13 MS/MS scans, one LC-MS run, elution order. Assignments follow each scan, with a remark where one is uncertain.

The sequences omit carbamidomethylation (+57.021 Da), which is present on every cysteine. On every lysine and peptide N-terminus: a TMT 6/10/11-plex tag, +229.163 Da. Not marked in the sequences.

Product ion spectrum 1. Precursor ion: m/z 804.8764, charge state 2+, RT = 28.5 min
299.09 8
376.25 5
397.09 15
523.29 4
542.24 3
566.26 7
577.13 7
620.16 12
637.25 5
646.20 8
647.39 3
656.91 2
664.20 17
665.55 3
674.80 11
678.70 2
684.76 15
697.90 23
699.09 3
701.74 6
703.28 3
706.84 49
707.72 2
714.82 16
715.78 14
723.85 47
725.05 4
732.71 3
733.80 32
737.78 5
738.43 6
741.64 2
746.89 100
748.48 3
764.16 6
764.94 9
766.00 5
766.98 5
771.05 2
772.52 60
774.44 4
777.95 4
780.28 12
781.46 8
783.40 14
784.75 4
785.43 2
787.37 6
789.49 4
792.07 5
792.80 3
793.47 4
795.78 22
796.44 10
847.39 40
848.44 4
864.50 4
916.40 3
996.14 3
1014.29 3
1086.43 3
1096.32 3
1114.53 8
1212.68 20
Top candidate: S[Phospho]PTS[Phospho]PLNM[Oxidation]K, highly likely; or S[Phospho]PT[Phospho]SPLNM[Oxidation]K, less likely
The peaks do not settle the modification site.
Annotated peaks (first sequence):
376.25	y1
397.09	b1
523.29	y2
577.13	b3-H2O
620.16	y3-NH3
637.25	y3
664.20	b4-H3PO4
795.78	precursor-H2O++
847.39	y5
848.44	y5 13C
916.40	y6-H3PO4
1014.29	y6
1086.43	b7
1114.53	y8-H3PO4
1212.68	y8

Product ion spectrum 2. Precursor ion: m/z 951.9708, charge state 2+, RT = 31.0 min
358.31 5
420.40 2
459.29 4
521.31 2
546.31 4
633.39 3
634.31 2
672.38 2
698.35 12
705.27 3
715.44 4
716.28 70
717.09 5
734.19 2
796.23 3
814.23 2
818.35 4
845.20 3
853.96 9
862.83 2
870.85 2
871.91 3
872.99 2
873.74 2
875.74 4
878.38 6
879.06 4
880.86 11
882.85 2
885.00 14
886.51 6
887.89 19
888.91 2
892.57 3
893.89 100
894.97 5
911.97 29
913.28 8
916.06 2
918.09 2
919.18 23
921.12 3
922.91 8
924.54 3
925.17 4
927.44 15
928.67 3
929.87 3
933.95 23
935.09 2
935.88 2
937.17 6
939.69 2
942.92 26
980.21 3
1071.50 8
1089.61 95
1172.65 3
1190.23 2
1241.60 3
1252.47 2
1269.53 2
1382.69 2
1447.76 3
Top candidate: QTSST[Phospho]PSSLALTSASR, more likely than not; or QTSSTPSS[Phospho]LALTSASR, less likely; or QTSSTPS[Phospho]SLALTSASR, less likely; or QTSS[Phospho]TPSSLALTSASR, less likely
The peaks do not settle the modification site.
Annotated peaks (first sequence):
358.31	b1
459.29	b2
521.31	y5
546.31	b3
633.39	b4
705.27	y7
716.28	b5-H3PO4
717.09	b5-H3PO4 13C
796.23	b5-H2O
814.23	b5
818.35	y8
942.92	precursor-H2O++
1071.50	y11-H2O
1089.61	y11
1172.65	y12-H3PO4
1241.60	a10
1269.53	b10
1382.69	b11
1447.76	y15-H3PO4

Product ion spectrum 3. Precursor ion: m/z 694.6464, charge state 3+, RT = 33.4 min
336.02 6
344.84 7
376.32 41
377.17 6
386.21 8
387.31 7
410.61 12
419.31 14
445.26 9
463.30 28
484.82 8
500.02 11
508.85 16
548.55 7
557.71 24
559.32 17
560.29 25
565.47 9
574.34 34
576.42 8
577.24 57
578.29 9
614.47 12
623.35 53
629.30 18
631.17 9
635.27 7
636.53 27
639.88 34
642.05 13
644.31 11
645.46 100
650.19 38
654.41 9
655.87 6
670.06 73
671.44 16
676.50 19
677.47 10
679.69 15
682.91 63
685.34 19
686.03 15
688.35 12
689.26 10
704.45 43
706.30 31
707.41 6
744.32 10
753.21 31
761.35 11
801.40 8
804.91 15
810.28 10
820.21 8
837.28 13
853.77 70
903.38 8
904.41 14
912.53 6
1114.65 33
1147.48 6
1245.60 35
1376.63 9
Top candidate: ISGSGS[Phospho]NSDMMENSK, about even; or IS[Phospho]GSGSNSDMMENSK, less likely; or ISGSGSNS[Phospho]DMMENSK, less likely; or ISGS[Phospho]GSNSDMMENSK, less likely
The peaks do not settle the modification site.
Annotated peaks (first sequence):
376.32	y1
377.17	y1 13C
419.31	y5++
445.26	y2-H2O
463.30	y2
484.82	y6++
508.85	b9-H3PO4++
557.71	b9++
559.32	y3-H2O
560.29	y3-NH3
574.34	b4
577.24	y3
578.29	y3 13C
614.47	b10-H2O++
623.35	b10++
631.17	b5
639.88	b11-H3PO4++
688.35	y4-H2O
704.45	b12-H3PO4++
706.30	y4
707.41	y4 13C
744.32	b12-H2O++
753.21	b12++
761.35	b13-H3PO4++
801.40	b13-H2O++
804.91	b14-H3PO4++
810.28	b13++
837.28	y5
853.77	b14++
912.53	b7
1114.65	b9
1147.48	b10-H3PO4
1245.60	b10
1376.63	b11

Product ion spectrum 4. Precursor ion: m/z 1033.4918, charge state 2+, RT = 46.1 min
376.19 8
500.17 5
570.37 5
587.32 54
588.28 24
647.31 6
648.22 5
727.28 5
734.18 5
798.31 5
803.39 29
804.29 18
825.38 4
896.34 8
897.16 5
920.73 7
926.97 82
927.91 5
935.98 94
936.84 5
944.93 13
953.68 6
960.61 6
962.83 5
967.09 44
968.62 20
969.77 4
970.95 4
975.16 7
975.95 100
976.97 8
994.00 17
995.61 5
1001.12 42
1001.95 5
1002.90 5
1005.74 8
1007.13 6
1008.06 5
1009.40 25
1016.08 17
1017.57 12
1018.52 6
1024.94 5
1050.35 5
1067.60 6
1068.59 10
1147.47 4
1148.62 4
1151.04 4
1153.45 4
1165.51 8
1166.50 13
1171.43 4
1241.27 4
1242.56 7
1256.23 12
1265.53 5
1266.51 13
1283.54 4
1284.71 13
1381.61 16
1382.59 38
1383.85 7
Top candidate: GNVFSS[Phospho]PTAAGT[Phospho]PNK, more likely than not; or GNVFS[Phospho]SPTAAGT[Phospho]PNK, less likely
The peaks do not settle the modification site.
Annotated peaks (first sequence):
376.19	y1
500.17	b3
570.37	y3-NH3
587.32	y3
588.28	y3 13C
647.31	b4
727.28	y5-H3PO4
798.31	y6-H3PO4
803.39	b6-H3PO4
804.29	b6-H3PO4 13C
825.38	y5
896.34	y6
897.16	y6 13C
1067.60	y9-H3PO4
1068.59	y8
1147.47	y9-H2O
1153.45	b9-NH3
1165.51	y9
1381.61	b12-H3PO4

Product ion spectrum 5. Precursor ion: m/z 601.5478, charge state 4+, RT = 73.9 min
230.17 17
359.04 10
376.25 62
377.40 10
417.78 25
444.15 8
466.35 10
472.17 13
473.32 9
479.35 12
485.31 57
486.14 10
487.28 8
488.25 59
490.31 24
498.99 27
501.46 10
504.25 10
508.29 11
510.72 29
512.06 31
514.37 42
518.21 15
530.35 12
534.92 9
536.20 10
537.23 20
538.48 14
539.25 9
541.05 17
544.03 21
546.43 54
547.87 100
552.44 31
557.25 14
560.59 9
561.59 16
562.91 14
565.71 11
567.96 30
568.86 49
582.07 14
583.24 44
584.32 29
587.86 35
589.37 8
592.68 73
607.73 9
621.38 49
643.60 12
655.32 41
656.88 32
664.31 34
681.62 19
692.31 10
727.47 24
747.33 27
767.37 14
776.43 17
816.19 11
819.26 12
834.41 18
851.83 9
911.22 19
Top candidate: ASPVTS[Phospho]PAAAFPTAS[Phospho]PANK, about even; or AS[Phospho]PVTSPAAAFPTAS[Phospho]PANK, about even; or ASPVT[Phospho]SPAAAFPTAS[Phospho]PANK, less likely
The peaks do not settle the modification site.
Annotated peaks (first sequence):
376.25	y1
377.40	y1 13C
485.31	b3
486.14	b3 13C
490.31	y2
546.43	b9++
547.87	y8++
582.07	b10++
621.38	y9++
655.32	b11++
656.88	y10++
692.31	y11++
727.47	y5-H3PO4 or y13-H3PO4++
776.43	y13++
834.41	b6-H2O

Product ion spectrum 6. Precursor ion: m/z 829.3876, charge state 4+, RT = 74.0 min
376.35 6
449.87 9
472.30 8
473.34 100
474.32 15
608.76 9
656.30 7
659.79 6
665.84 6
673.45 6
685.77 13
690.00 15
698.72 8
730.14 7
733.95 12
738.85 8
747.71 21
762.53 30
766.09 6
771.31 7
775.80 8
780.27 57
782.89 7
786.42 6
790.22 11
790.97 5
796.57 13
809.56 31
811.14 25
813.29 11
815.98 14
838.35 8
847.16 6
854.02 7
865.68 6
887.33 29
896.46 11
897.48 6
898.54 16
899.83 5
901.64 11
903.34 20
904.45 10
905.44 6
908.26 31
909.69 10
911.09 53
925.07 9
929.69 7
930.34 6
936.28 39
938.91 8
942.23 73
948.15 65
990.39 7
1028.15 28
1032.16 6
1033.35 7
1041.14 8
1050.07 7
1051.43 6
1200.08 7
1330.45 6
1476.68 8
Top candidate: TASIS[Phospho]SS[Phospho]PSEGTPTVGSYGCTPQSLPK, less likely; or TAS[Phospho]ISSS[Phospho]PSEGTPTVGSYGCTPQSLPK, less likely; or TASISS[Phospho]S[Phospho]PSEGTPTVGSYGCTPQSLPK, less likely; or TASISSS[Phospho]PS[Phospho]EGTPTVGSYGCTPQSLPK, less likely
The peaks do not settle the modification site.
Annotated peaks (first sequence):
376.35	y1
449.87	y6++
473.34	y2
474.32	y2 13C
608.76	y9++
673.45	y4
733.95	y11++
747.71	b13-H3PO4++ or b12++
762.53	y12++
796.57	b13++
887.33	b15-H2O++
896.46	b15++
898.54	y6
911.09	y15++
925.07	b16++
1041.14	b18-H2O++
1050.07	b18++
1200.08	b21-H2O++
1476.68	b12-H2O

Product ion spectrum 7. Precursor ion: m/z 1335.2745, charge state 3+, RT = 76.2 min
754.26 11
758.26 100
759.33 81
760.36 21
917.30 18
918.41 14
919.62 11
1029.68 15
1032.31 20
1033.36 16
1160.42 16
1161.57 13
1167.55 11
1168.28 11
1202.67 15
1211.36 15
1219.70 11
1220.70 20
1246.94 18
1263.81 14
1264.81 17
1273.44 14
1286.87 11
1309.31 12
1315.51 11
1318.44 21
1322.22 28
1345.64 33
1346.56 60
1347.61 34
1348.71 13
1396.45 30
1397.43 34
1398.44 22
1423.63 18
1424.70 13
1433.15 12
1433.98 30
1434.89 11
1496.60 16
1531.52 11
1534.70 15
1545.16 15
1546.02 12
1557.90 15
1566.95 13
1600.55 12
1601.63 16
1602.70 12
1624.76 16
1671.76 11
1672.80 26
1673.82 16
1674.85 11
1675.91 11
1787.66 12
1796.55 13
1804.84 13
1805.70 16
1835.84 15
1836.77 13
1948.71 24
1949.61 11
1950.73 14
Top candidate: GQPGNAYDGAGQPSAAYLSMSQGAVANANST[Phospho]PPPYER, about even; or GQPGNAYDGAGQPSAAYLSMSQGAVANANS[Phospho]TPPPYER, less likely
The peaks do not settle the modification site.
Annotated peaks (first sequence):
754.26	b6
758.26	y6
917.30	b7
1032.31	b8
1033.36	b8 13C
1160.42	b10
1161.57	b10 13C
1202.67	y22++
1211.36	y10
1219.70	b23++
1345.64	b12
1396.45	y12
1397.43	b27++ or y13-H3PO4
1423.63	b28-H2O++
1600.55	b15
1671.76	b16 or b33-H3PO4++

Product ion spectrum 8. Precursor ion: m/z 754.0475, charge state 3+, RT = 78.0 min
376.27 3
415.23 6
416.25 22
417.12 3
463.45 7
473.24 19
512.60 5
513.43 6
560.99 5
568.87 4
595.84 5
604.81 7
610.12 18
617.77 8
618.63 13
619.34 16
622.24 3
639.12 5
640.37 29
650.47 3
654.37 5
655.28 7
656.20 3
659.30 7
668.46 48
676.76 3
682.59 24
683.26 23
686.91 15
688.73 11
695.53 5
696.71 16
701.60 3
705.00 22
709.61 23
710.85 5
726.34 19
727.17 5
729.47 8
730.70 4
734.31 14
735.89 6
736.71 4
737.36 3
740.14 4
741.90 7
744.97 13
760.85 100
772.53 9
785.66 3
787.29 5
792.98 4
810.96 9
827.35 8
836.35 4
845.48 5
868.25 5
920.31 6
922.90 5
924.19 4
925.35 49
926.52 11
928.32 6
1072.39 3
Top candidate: SVPGTTSS[Phospho]PLVGDIS[Phospho]PK, highly likely; or SVPGTTS[Phospho]SPLVGDIS[Phospho]PK, less likely
The peaks do not settle the modification site.
Annotated peaks (first sequence):
376.27	y1
416.25	b2
417.12	b2 13C
473.24	y2
568.87	y9-H3PO4++
617.77	y9++
640.37	y3
655.28	y4-H3PO4
656.20	y4-H3PO4 13C
668.46	b11++
696.71	b12++
744.97	y11++
772.53	b6
810.96	b14++
827.35	y6-H3PO4
922.90	y15++
925.35	y6

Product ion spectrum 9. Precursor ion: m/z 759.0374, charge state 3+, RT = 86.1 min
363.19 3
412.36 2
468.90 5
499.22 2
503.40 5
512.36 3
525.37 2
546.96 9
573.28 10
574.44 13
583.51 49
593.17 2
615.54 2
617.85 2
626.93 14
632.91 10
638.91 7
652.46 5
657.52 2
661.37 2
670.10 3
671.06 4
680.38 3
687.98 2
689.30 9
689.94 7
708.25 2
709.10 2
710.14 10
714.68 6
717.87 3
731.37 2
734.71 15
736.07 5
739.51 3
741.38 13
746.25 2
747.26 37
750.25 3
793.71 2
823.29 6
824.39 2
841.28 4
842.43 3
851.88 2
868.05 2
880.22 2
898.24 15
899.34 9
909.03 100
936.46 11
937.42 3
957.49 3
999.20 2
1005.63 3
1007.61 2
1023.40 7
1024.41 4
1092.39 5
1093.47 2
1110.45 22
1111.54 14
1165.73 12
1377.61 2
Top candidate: SIYDDISSPGLGST[Phospho]PLTSR, more likely than not; or SIYDDISSPGLGS[Phospho]TPLTSR, less likely
The peaks do not settle the modification site.
Annotated peaks (first sequence):
363.19	y3
573.28	y5
574.44	y11-H2O++
583.51	y11++
617.85	y12-H2O++
626.93	y12++
632.91	b10++
689.30	b11++
708.25	b4
841.28	y7
880.22	y8-H2O
898.24	y8
899.34	y8 13C
936.46	b6
937.42	b6 13C
1007.61	b17++
1023.40	b7
1024.41	b7 13C
1092.39	b8-H2O
1093.47	b8-H2O 13C
1110.45	b8
1111.54	b8 13C
1377.61	b11

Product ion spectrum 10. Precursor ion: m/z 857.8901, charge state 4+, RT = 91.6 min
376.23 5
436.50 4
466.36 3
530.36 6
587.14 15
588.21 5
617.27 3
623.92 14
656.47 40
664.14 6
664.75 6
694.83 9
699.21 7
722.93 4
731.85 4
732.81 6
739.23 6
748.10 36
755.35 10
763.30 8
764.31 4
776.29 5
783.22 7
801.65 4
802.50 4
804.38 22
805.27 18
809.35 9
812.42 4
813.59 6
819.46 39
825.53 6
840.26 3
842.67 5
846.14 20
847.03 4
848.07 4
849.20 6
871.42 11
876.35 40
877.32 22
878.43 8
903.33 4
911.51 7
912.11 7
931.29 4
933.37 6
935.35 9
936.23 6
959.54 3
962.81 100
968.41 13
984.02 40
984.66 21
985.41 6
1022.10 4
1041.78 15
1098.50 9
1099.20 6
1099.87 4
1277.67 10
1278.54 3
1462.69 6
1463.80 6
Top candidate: M[Oxidation]LESGLPEMNDPYVLS[Phospho]PEDDDDHQK, almost certain
Annotated peaks:
376.23	y1
623.92	y13+++ or y14-H3PO4+++
656.47	y14+++
694.83	y15+++
748.10	y10++
755.35	y11-H3PO4++
763.30	b5
764.31	b5 13C
804.38	y11++
819.46	y18+++
871.42	y5
876.35	b6
877.32	b6 13C
911.51	b14++
935.35	y13++
968.41	y6-H2O or b15++
984.02	y14++
1041.78	y15++
1098.50	y16++
1462.69	b11
1463.80	b11 13C

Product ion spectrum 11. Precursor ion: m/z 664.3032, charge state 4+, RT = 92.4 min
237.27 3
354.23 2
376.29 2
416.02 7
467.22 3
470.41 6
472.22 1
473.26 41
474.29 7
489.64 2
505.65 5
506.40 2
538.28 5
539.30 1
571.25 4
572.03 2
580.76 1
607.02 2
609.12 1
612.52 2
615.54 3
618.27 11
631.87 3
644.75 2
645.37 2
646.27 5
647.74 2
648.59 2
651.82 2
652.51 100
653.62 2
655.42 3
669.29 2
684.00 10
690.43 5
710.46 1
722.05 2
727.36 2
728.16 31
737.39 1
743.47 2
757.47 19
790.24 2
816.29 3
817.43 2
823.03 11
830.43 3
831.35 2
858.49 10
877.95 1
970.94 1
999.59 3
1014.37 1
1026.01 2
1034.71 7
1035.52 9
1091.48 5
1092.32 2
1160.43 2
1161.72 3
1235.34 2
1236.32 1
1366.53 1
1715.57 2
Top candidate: DNDSESDY[Phospho]MFMAPGAGAIPK, more likely than not; or DNDSES[Phospho]DYMFMAPGAGAIPK, less likely
The peaks do not settle the modification site.
Annotated peaks (first sequence):
237.27	y2++
376.29	y1
470.41	y8++
473.26	y2
474.29	y2 13C
571.25	y10++
618.27	b8++
684.00	b9++
728.16	b18+++
757.47	b10++
790.24	b5
823.03	b11++
858.49	b12++
999.59	b16++
1091.48	b18++
1235.34	b8
1236.32	b8 13C
1715.57	b12

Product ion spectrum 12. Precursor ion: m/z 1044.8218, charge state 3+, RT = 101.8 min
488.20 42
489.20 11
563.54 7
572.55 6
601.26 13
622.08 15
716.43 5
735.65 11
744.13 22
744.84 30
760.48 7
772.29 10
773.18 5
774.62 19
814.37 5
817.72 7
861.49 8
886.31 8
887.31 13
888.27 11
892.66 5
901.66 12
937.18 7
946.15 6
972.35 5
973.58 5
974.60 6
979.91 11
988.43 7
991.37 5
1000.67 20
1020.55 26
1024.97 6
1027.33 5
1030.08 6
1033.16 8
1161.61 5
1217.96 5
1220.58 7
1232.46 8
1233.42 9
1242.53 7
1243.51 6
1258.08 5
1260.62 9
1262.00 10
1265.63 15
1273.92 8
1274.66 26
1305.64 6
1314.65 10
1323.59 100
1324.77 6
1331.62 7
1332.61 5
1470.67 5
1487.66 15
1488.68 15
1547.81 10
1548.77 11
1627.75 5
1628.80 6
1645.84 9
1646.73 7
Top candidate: LLDLSDSTSVAS[Phospho]FPSADETDGNLPESR, highly likely; or LLDLSDSTS[Phospho]VASFPSADETDGNLPESR, less likely
The peaks do not settle the modification site.
Annotated peaks (first sequence):
488.20	y4
489.20	y4 13C
601.26	y5
744.13	y14++
772.29	y7
773.18	y7 13C
774.62	b13-H3PO4++
814.37	b13-H2O++
817.72	y15++
886.31	b6
887.31	y8
901.66	y16++
973.58	b7
988.43	y9
1030.08	y19++
1161.61	b9
1232.46	y11
1242.53	b10-H2O
1243.51	b10-H2O 13C
1260.62	b10
1323.59	b23++
1331.62	b11
1332.61	b11 13C
1487.66	y14
1488.68	y14 13C
1547.81	b13-H3PO4
1548.77	b13-H3PO4 13C
1627.75	b13-H2O
1628.80	b13-H2O 13C
1645.84	b13
1646.73	b13 13C

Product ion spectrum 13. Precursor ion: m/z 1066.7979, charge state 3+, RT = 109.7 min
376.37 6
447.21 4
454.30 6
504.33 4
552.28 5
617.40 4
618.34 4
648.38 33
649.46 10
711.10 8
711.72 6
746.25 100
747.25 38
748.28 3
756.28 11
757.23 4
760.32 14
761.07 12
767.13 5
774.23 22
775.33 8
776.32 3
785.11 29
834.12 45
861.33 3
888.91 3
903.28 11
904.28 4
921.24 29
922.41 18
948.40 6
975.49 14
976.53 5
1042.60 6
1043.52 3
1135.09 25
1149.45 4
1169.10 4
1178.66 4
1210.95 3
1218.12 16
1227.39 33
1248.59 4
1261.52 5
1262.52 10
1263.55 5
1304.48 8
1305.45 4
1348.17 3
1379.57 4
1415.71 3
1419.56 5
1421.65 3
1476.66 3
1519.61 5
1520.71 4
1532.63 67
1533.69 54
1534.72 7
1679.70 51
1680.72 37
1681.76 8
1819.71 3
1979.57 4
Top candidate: TSFDQDS[Phospho]DVDIFPSDFPTEPPS[Phospho]LPR, about even; or TS[Phospho]FDQDSDVDIFPSDFPTEPPS[Phospho]LPR, less likely; or T[Phospho]SFDQDSDVDIFPSDFPTEPPS[Phospho]LPR, less likely
The peaks do not settle the modification site.
Annotated peaks (first sequence):
454.30	y4-H3PO4
552.28	y4
648.38	y6-H3PO4
746.25	y6
747.25	y6 13C
760.32	y13++
785.11	y14-H3PO4++
834.12	y14++
888.91	b13++
975.49	y9-H3PO4
1210.95	y21-H3PO4++
1218.12	b19-H2O++
1227.39	b19++
1304.48	b9
1305.45	b9 13C
1419.56	b10
1421.65	y13-H3PO4
1519.61	y13
1520.71	y13 13C
1532.63	b11
1533.69	b11 13C
1679.70	b12
1680.72	b12 13C

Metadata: The material is from Homo sapiens. Experimental condition: strain: HEK293T; material: cells; extract: phosphopeptide enrichment (Fe-NTA); fraction: 5. Proteolysis: trypsin. How were the spectra acquired? On Orbitrap Fusion Lumos, using CID. MS2 resolution: low (0.5 m/z tolerance).